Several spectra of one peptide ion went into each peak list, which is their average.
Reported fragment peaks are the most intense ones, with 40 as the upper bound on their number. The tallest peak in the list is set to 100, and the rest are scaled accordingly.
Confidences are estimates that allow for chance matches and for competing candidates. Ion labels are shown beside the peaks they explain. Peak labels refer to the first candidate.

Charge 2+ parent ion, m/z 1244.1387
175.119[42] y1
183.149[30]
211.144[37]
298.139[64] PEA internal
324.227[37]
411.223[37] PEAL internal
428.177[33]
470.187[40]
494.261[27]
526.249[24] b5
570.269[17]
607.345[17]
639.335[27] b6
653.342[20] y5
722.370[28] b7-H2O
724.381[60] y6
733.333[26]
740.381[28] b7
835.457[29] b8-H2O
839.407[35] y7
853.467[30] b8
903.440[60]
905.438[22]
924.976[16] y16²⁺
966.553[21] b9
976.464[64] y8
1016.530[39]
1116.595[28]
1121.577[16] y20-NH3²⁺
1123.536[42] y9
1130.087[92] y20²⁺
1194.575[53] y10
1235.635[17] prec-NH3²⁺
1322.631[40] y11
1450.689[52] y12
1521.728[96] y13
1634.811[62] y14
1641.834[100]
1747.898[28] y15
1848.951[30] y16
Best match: VEPEALTLLAQQAFHDASFMLR
Match confidence: firm
Modified residues: none
Chemical formula: C112H175N29O33S
Share of listed intensity explained: 67%
Protein: Fumarate hydratase class I, anaerobic (fumB, P14407)
Location: 42-63
Protein's organism: Escherichia coli
Residues whose order the peaks leave open: V1-E2, P3-A5, S18-L21

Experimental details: In terms of species, the sample is from Escherichia coli. Fragmented by HCD.